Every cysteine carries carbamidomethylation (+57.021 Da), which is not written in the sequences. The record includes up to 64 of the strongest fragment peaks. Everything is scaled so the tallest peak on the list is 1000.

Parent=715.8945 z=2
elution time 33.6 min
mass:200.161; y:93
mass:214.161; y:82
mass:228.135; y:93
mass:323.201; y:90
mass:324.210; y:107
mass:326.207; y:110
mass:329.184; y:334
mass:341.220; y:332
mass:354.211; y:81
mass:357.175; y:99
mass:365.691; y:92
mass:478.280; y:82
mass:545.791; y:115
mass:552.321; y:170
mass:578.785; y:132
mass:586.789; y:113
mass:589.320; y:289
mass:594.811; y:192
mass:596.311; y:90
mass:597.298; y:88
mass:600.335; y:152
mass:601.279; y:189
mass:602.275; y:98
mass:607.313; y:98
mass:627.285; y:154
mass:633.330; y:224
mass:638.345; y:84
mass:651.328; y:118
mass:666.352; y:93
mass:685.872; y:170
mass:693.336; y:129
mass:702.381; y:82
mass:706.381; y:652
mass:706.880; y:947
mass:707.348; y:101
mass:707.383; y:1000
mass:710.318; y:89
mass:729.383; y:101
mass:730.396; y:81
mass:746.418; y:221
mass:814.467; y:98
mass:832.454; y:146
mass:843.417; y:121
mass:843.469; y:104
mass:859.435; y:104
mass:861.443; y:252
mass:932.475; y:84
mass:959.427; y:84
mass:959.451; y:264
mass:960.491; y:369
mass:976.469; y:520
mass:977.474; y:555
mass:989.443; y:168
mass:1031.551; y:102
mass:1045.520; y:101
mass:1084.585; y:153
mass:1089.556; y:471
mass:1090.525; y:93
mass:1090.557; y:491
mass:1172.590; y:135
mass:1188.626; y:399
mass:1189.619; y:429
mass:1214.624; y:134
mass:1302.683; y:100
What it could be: {"KLTQEELLEEAK": 0.99}
PTMs: none
Chemical formula: C62H107N15O23
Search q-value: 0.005
Measured neutral mass: 1429.774 Da
Order not fixed by the main ion series: L2-Q4, A11-K12
Assignments: 326.21 [b3-NH3], 329.18 [y3-H2O], 478.28 [b8^2], 586.79 [y10-NH3^2], 589.32 [y5], 600.34 [b5], 607.31 [b10^2], 706.88 [parent-H2O^2], 707.38 [parent-NH3^2], 729.38 [b6], 960.49 [y8], 1084.59 [b9], 1172.59 [y10-NH3], 1302.68 [y11]

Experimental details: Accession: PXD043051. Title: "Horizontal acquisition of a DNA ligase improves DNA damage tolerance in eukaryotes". Sampled organism(s): Adineta vaga. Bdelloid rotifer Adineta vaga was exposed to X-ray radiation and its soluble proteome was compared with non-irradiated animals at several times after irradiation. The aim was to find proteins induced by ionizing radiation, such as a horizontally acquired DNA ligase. Sample conditions: material: whole animal soluble protein extract. Digest: trypsin. Note that the instrument was timsTOF Pro.